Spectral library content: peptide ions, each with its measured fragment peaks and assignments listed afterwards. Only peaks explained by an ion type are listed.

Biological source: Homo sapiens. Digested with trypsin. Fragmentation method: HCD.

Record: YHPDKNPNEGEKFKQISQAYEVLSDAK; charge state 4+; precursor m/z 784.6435
110.072 6 = imm H
129.103 7 = y1-H2O
136.076 5 = imm Y
147.113 2 = y1
218.151 10 = y2
273.135 18 = a2
301.130 100 = b2
341.182 4 = PDK internal
420.211 7 = y4
455.226 10 = PDKN internal
533.295 7 = y5
632.363 7 = y6
714.351 2 = b18+++
738.031 4 = b19+++
744.377 6 = y7-NH3
761.407 9 = y7
780.390 5 = parent-NH3++++
780.639 5 = parent-NH3++++ 13C
794.410 3 = y21+++
875.114 3 = y23+++
924.467 12 = y8
945.820 64 = y25+++
995.507 10 = y9
1021.034 2 = y18++
1021.534 4 = y18++ 13C
1106.542 3 = b19++
1123.560 4 = y10
1191.106 10 = y21++
1210.600 10 = y11
1248.130 3 = y22++
1323.687 3 = y12
Match probability: 99%